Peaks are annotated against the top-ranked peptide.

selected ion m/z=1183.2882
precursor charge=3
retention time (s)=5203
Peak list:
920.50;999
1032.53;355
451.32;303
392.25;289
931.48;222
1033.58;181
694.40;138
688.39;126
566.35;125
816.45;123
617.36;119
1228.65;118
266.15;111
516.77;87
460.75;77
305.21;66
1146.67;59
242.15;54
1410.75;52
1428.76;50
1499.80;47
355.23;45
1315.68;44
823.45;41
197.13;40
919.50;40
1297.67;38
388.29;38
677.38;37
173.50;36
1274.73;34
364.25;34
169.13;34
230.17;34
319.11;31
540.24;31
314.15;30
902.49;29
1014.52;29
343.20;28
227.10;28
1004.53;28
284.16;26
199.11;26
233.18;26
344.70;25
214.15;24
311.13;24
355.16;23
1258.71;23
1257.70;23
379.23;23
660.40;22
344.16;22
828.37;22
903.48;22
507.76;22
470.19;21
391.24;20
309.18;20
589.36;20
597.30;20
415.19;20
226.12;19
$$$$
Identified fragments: 169.13 [int PV-28], 197.13 [int PV], 199.11 [int TP], 214.15 [int IQ-28], 226.12 [int PQ], 227.10 [int PE], 242.15 [int IQ], 266.15 [int PVS-18], 284.16 [int PVS], 305.21 [whole tag], 314.15 [int AGGQ], 319.11 [int TGC(+57.02)], 343.20 [int TIQ], 344.16 [int GGQT], 355.16 [int PEQ], 355.23 [int IQL], 364.25 [a1], 392.25 [b1], 451.32 [y1], 460.75 [y5^2+], 470.19 [int PEQD], 540.24 [int PQAQD], 566.35 [y2], 589.36 [a3], 617.36 [b3], 660.40 [a4], 677.38 [y3-17], 688.39 [b4], 694.40 [y3], 816.45 [b5], 823.45 [y4], 902.49 [y5-18], 903.48 [y5-17], 920.50 [y5], 931.48 [b6], 1004.53 [a7], 1014.52 [b7-18], 1032.53 [b7], 1033.58 [y6], 1146.67 [y7], 1228.65 [b9], 1257.70 [y8-17], 1258.71 [y8-17 isotope], 1274.73 [y8], 1297.67 [b10-18], 1315.68 [b10], 1410.75 [b11-18], 1428.76 [b11], 1499.80 [b12]
Rank 1: (+304.21)-SPQAQDTPVSIAGGQTGC(+57.02)TIQLLPEQDK(+304.21)
Probability: 0.99
Molecular formula: C139[13C]14H253N37[15N]4O52S; Theoretical neutral mass: 3546.8485 Da; Mass error: -1.6 ppm; Bond coverage: 18 of 27; Precursor neutral mass: 3546.843 Da; Order not shown by the fragments: P2-Q3, P8-V9, G13-I20

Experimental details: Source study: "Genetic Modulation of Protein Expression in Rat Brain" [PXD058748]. Sample: Rattus norvegicus. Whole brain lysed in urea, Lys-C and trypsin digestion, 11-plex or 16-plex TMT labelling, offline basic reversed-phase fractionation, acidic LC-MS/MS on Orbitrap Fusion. Recorded for this sample: material: whole brain. Proteolytic enzyme: trypsin. MS/MS on Orbitrap Fusion, fragmentation by HCD.